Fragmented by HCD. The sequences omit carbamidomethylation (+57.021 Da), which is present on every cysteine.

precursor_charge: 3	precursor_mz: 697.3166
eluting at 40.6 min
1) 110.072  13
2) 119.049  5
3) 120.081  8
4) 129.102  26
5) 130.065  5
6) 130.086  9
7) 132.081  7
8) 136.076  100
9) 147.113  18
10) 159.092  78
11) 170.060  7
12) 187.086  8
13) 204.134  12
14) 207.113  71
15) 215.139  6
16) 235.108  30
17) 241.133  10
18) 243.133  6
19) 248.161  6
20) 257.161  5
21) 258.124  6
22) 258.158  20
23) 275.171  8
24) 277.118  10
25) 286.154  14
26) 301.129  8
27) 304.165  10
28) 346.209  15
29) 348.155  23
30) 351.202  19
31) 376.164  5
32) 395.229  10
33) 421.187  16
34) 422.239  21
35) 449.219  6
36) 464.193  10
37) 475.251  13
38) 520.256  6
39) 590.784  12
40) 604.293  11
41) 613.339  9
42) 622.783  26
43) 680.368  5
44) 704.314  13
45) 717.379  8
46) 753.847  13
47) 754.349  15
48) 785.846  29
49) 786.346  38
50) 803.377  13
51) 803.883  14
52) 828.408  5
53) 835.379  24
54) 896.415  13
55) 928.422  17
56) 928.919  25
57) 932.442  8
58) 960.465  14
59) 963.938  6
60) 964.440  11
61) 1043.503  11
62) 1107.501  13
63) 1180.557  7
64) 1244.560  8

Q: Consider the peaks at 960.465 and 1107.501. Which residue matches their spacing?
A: Peak-to-peak difference 147.036; matches methionine (M) with oxidation, residue mass 147.035.

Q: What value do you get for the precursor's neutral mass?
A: 2088.928 Da, where the mass equals 3 times (m/z − 1.00728).

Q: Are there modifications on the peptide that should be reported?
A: Yes, the peptide has oxidation on M8.

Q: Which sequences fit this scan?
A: YAWVYYHM(+15.99)DQLEEAQK 99%

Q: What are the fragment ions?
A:
110.072	imm. H
129.102	y1-H2O
130.086	y1-NH3
136.076	imm. Y
147.113	y1
159.092	imm. W
207.113	a2
215.139	LE-CO internal
235.108	b2
243.133	LE internal
257.161	y2-H2O
258.124	AW internal
258.158	WV-CO internal
275.171	y2
286.154	WV internal
301.129	YH internal
346.209	y3
421.187	b3
449.219	WVY internal
464.193	YYH internal
475.251	y4
520.256	b4
590.784	y10-CH4SO(2+)
604.293	y5
622.783	y10(2+)
704.314	y11(2+)
717.379	y6
753.847	y12-CH4SO(2+)
754.349	y12-CH4SO(2+) iso1
785.846	y12(2+)
786.346	y12(2+) iso1
803.377	y13-CH4SO(2+)
803.883	y13-CH4SO(2+) iso1
828.408	y7-NH3
835.379	y13(2+)
896.415	y14-CH4SO(2+)
928.422	y14(2+)
928.919	y14(2+) iso1
960.465	y8
963.938	y15(2+)
964.440	y15(2+) iso1
1043.503	y9-CH4SO
1107.501	y9
1180.557	y10-CH4SO
1244.560	y10